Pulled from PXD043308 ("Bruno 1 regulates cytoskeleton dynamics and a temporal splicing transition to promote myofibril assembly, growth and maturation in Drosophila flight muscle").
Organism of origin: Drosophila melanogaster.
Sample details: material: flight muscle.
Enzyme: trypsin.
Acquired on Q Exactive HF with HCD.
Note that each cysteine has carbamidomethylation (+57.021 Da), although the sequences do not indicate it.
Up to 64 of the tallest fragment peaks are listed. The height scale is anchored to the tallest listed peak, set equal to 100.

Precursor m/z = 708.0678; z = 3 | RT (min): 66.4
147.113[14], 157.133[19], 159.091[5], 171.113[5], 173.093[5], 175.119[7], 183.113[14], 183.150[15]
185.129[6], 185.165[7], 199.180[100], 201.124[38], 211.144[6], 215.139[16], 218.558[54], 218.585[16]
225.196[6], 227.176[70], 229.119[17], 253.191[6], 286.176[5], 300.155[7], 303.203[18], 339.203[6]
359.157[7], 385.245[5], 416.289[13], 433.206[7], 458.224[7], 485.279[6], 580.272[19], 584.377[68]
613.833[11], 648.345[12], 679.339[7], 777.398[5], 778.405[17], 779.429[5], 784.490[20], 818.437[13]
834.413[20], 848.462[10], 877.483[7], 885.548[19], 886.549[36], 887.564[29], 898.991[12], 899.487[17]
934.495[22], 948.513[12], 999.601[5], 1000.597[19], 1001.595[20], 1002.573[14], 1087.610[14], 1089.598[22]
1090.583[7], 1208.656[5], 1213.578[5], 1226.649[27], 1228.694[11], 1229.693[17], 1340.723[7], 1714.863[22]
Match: ILVTAADVIHSW[Dioxidation]TVPALGVK
Certainty: 90%
Could also be: nothing close
Mods: dioxidation on W12
Calculated mass: 2121.1834 Da
Error: -0.9 ppm
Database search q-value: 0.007
Precursor neutral mass: 2121.182 Da
Residues the ladder does not order: A5-I9, T13-V14, G18-V19
Assigned peaks: 147.113 is y1 +K, 303.203 is y3 +GV, 416.289 is y4 +L, 584.377 is y6 +PA, 784.490 is y8 +TV, 1002.573 is y9 +W[Dioxidation], 1089.598 is y10 +S, 1226.649 is y11 +H, 613.833 is y11^2, 848.462 is y16^2, 898.991 is y17^2 +T, 948.513 is y18^2 +V, 227.176 is b2 +IL, 818.437 is b15^2, 286.176 is y3-NH3, 1208.656 is y11-H2O, 199.180 is a2, 157.133 is int. AL-CO, 171.113 is int. LG, 173.093 is int. TA, 183.113 is int. VT-H2O, 185.129 is int. AL, 201.124 is int. VT, 339.203 is int. PALG, 359.157 is int. TAAD, 385.245 is int. LVTA, 159.091 is imm W, 899.487 is y17^2 13C